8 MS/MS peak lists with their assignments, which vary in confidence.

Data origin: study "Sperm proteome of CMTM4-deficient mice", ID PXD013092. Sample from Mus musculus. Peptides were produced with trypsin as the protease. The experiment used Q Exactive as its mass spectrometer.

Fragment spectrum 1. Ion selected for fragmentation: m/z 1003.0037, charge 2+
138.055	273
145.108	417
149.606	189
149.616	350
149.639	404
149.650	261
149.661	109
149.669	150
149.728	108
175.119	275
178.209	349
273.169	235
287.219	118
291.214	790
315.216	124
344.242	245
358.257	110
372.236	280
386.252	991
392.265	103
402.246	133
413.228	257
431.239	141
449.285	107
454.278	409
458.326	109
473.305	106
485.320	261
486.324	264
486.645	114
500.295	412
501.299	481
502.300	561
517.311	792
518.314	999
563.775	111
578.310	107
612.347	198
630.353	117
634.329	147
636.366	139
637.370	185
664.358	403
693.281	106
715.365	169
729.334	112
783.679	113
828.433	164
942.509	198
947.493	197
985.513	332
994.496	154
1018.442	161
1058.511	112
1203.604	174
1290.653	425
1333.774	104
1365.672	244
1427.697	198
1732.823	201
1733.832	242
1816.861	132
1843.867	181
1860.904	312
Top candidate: (itraq4)-QGTFHSQQALEYGTK(itraq4) with a sodium ion in place of a proton (+21.982 Da) (unlocalised) (prob. 90%)
Peaks accounted for:
  145.11 cleaved tag
  273.17 b1
  291.21 y1
  392.27 y2
  413.23 b3-18
  431.24 b3
  449.29 y3
  578.31 b4
  612.35 y4
  715.37 b5
  947.49 y7
  994.50 p-17^2
  1058.51 b8
  1203.60 y9
  1290.65 y10
  1427.70 y11
  1732.82 y14
  1733.83 y14+i

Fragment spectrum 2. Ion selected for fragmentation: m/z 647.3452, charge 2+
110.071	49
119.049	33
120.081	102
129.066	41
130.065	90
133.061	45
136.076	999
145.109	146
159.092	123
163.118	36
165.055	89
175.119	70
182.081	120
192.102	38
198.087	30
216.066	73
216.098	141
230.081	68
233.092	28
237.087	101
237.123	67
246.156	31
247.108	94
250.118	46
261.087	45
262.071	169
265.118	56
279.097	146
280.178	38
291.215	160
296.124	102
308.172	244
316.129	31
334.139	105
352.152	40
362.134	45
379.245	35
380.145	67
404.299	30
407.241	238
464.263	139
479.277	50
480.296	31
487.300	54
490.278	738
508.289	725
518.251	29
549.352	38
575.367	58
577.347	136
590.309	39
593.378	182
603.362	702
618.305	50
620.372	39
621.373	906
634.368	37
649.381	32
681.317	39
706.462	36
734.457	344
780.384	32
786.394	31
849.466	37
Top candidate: (itraq4)-YVTLIYTNY (prob. 99%)
Theoretical neutral mass: 1292.6774 Da; Precursor error: -1.2 ppm; Backbone bonds with an ion: 7 of 8
Peaks accounted for:
  136.08 imm(Y)
  145.11 cleaved tag
  182.08 y1
  198.09 int(TN-18)
  216.10 int(TN)
  237.12 int(YT-28)
  247.11 int(YT-18)
  265.12 int(YT)
  279.10 y2-17
  280.18 a1
  296.12 y2
  308.17 b1
  379.25 a2
  380.15 y3-17
  407.24 b2
  480.30 a3
  490.28 b3-18
  508.29 b3
  593.38 a4
  603.36 b4-18
  621.37 b4
  706.46 a5
  734.46 b5

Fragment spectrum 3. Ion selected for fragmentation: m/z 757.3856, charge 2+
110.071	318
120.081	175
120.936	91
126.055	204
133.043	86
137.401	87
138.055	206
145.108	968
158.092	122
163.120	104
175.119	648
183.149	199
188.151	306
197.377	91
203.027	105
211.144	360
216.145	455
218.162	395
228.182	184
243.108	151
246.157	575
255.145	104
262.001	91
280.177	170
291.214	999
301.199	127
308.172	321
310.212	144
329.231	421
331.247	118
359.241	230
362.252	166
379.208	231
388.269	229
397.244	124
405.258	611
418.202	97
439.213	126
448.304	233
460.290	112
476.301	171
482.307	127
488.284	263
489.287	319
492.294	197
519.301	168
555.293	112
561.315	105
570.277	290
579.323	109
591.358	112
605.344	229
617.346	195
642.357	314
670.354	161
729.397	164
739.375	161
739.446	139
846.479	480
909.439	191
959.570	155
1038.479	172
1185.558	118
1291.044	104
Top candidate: (itraq4)-ALFESSTN(deam)NNK(itraq4) (prob. 75%); (itraq4)-ALFESSTNN(deam)NK(itraq4) (prob. 15%)
Localization is not certain.
Peaks accounted for, taking the likeliest candidate:
  120.08 imm(F)
  145.11 cleaved tag
  188.15 a1
  216.15 b1
  291.21 y1
  329.23 b2
  405.26 y2
  448.30 a3
  476.30 b3
  519.30 y3
  605.34 b4
  909.44 y7
  1038.48 y8
  1185.56 y9

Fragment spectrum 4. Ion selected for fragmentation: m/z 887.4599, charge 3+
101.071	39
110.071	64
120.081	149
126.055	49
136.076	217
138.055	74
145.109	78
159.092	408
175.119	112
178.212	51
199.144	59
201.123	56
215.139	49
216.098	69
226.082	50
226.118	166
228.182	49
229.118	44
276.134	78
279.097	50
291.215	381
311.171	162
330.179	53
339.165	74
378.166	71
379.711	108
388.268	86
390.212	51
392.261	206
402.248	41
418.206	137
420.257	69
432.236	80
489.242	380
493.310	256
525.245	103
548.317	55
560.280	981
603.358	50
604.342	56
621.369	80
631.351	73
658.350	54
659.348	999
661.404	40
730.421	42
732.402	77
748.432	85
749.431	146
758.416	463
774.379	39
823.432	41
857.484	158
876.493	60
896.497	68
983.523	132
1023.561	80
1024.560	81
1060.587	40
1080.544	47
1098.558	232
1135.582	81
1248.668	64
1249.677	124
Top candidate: (itraq4)-DSAAAVVVYDITNVN(deam)SFQQTTK(itraq4) (prob. 95%)
Theoretical neutral mass: 2659.3585 Da; Precursor error: -0.2 ppm; Backbone bonds with an ion: 16 of 21
Peaks accounted for:
  101.07 imm(Q)
  120.08 imm(F)
  136.08 imm(Y)
  145.11 cleaved tag
  199.14 int(VV)
  201.12 int(DI-28)
  215.14 int(IT)
  216.10 int(TN)
  229.12 int(DI)
  276.13 int(FQ)
  279.10 int(YD)
  291.22 y1
  378.17 int(VYD)
  390.21 a3
  392.26 y2
  418.21 b3
  489.24 b4
  493.31 y3
  560.28 b5
  603.36 y4-18
  604.34 y4-17
  621.37 y4
  631.35 a6
  659.35 b6
  730.42 a7
  732.40 y5-17
  749.43 y5
  758.42 b7
  857.48 b8
  896.50 y6
  983.52 y7
  1080.54 y8-18
  1098.56 y8
  1135.58 b10
  1248.67 b11

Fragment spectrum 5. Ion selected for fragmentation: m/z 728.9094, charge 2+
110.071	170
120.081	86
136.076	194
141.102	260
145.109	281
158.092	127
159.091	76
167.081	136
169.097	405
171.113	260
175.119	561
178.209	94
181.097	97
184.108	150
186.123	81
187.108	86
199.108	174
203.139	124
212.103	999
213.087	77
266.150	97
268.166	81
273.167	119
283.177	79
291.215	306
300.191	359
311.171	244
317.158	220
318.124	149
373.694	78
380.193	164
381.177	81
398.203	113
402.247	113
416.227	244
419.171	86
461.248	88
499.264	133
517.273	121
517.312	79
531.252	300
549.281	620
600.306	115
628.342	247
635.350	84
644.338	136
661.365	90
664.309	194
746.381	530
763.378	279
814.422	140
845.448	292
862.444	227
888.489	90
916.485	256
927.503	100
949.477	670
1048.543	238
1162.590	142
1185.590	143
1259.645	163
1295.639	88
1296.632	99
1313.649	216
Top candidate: (itraq4)-GDVTTQVALQPAL (prob. 99%)
Theoretical neutral mass: 1455.8055 Da; Precursor error: -0.9 ppm; Backbone bonds with an ion: 8 of 12
Peaks accounted for:
  145.11 cleaved tag
  203.14 y2
  300.19 y3
  317.16 b2
  416.23 b3
  499.26 b4-18
  517.27 b4
  600.31 b5-18
  746.38 b6
  845.45 b7
  888.49 a8
  916.49 b8

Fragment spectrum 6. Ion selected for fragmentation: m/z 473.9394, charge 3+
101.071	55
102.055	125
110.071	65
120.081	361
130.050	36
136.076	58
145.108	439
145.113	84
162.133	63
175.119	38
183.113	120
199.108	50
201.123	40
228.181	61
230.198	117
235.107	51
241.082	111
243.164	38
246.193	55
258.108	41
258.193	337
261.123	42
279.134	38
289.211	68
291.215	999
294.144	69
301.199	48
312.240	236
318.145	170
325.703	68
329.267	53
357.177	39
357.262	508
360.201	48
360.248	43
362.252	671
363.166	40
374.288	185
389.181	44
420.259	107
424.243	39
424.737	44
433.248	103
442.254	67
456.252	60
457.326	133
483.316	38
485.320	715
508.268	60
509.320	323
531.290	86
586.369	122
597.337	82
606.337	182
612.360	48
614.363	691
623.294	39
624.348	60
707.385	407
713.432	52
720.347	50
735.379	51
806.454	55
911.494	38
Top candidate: (itraq4)-LVQEVT(-h2o)DFAK(itraq4) (prob. 50%); (itraq4)-LVQEVTD(-h2o)FAK(itraq4) (prob. 40%)
Localization is not certain.
Peaks accounted for, taking the likeliest candidate:
  101.07 imm(Q)
  102.06 imm(E)
  120.08 imm(F)
  145.11 cleaved tag
  183.11 int(VT(-h2o))
  230.20 a1
  258.11 int(QE)
  258.19 b1
  291.22 y1
  329.27 a2
  357.18 int(VQE)
  357.26 b2
  362.25 y2
  457.33 a3
  485.32 b3
  509.32 y3
  586.37 a4
  597.34 b4-17
  606.34 y4-18
  614.36 b4
  624.35 y4
  707.39 y5
  713.43 b5
  806.45 y6
  911.49 b7

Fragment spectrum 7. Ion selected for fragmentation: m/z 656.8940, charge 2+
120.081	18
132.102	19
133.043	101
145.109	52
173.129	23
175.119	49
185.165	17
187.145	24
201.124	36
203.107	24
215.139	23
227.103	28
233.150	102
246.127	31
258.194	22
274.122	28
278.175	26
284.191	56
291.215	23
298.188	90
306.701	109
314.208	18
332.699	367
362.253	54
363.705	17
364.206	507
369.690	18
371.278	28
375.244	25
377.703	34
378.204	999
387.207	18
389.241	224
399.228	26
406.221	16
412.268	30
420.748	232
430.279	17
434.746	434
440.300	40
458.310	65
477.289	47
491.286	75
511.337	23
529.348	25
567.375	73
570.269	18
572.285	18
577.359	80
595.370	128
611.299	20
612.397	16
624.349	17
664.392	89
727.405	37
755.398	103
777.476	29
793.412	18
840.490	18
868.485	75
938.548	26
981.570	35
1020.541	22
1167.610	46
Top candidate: (itraq4)-LLSHC(cam)LLVTL (prob. 99%)
Theoretical neutral mass: 1311.7706 Da; Precursor error: +2.1 ppm; Backbone bonds with an ion: 9 of 9
Peaks accounted for:
  132.10 y1
  133.04 imm(C(cam))
  145.11 cleaved tag
  173.13 int(LS-28)
  201.12 int(LS)
  215.14 y2-18
  233.15 y2
  246.13 int(C(cam)L-28)
  258.19 b1
  274.12 int(C(cam)L)
  314.21 y3-18
  371.28 b2
  378.20 b5^2
  387.21 int(C(cam)LL)
  434.75 b6^2
  440.30 b3-18
  458.31 b3
  491.29 b7^2
  567.38 a4
  577.36 b4-18
  595.37 b4
  727.41 a5
  755.40 b5
  840.49 a6
  868.49 b6
  981.57 b7

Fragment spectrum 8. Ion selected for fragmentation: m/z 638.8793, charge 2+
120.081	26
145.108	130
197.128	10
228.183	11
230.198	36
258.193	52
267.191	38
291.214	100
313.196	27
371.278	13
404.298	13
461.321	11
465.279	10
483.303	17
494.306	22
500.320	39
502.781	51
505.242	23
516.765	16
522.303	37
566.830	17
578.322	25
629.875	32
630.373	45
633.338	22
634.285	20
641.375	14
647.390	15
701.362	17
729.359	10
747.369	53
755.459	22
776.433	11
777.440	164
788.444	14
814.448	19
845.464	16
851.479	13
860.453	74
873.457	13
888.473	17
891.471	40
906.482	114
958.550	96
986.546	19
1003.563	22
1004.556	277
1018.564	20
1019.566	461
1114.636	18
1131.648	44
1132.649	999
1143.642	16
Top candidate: (itraq4)-ILEFFGLK(itraq4) plus a sodium ion in place of a proton (+21.982 Da), site not determined (prob. 90%)
Peaks accounted for:
  120.08 imm(F)
  145.11 cleaved tag
  230.20 a1
  258.19 b1
  291.21 y1
  371.28 b2
  404.30 y2
  461.32 y3
  494.31 a3
  522.30 b3
  629.88 p-18^2
  630.37 p-17^2
  755.46 y5
  845.46 a6
  873.46 b6
  888.47 y6-18
  906.48 y6
  958.55 a7
  986.55 b7
  1019.57 y7